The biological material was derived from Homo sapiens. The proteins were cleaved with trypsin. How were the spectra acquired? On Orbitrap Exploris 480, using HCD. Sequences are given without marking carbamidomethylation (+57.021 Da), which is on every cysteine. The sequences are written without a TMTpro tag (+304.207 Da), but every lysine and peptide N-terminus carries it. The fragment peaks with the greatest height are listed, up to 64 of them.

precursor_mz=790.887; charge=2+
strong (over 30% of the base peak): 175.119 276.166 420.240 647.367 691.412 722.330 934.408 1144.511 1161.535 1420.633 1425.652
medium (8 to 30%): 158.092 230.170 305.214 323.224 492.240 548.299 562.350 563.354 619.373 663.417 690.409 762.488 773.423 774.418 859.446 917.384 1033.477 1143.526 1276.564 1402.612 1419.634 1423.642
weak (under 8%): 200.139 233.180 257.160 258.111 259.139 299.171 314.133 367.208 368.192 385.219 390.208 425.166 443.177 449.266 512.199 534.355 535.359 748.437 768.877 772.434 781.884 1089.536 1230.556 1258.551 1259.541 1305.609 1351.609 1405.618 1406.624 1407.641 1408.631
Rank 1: DQVPDTESETR
Probability: 99%
Modified residues: only the fixed ones
Intensity explained: 57%
Protein match: Complement C3 (C3, P01024)
Residues: 969-979
Precursor neutral mass: 1579.759 Da
Specificity: one end was not made by the enzyme
Peaks accounted for: 175.119: y1; 276.166: y2; 492.240: y4; 722.330: y6; 934.408: y8; 1033.477: y9; 1161.535: y10; 420.240: b1; 548.299: b2; 647.367: b3; 859.446: b5; 1089.536: b7; 1305.609: b9; 158.092: y1-NH3; 259.139: y2-NH3; 917.384: y8-NH3; 1143.526: y10-H2O; 1144.511: y10-NH3; 619.373: a3; 781.884: precursor-H2O^2+; 314.133: internal PDT; 443.177: internal PDTE; 305.214: intact tag